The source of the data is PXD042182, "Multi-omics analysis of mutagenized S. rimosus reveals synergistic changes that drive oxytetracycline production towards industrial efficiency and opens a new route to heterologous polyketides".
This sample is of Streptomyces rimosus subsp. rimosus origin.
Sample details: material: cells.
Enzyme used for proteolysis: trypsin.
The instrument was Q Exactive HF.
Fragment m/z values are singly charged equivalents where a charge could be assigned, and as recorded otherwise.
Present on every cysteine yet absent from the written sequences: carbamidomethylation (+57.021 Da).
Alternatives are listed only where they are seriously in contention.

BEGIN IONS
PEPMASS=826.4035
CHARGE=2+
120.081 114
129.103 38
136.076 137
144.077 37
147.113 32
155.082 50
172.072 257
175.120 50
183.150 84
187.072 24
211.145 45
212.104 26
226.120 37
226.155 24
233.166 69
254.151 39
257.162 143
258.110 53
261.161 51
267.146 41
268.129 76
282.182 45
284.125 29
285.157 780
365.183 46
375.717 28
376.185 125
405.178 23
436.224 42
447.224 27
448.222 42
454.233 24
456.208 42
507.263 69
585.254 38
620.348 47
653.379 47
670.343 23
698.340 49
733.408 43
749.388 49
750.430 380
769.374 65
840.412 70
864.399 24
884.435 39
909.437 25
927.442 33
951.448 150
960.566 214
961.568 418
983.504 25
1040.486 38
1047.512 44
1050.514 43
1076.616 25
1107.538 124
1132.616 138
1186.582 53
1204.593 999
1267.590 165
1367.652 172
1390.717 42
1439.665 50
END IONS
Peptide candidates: {"NGLYPGVSDELAASMK": "99%"}
Formula: C71H114N18O25S; Calculated mass: 1650.7923 Da; Error: +0.1 ppm; Explained intensity: 56%; Measured neutral mass: 1650.792 Da
Marked peaks:
1204.593 → y12
285.157 → b3
172.072 → b2
1367.652 → y13
951.448 → y9
257.162 → a3
136.076 → immonium Y
1107.538 → y11
268.129 → b3-NH3
507.263 → y5
1186.582 → y12-H2O
155.082 → PG internal
749.388 → y7
620.348 → y6
365.183 → y3
1050.514 → y10
448.222 → b4
456.208 → PGVSD internal
436.224 → y4
267.146 → b3-H2O
254.151 → PGV internal
585.254 → PGVSDE internal
129.103 → y1-H2O
144.077 → a2
147.113 → y1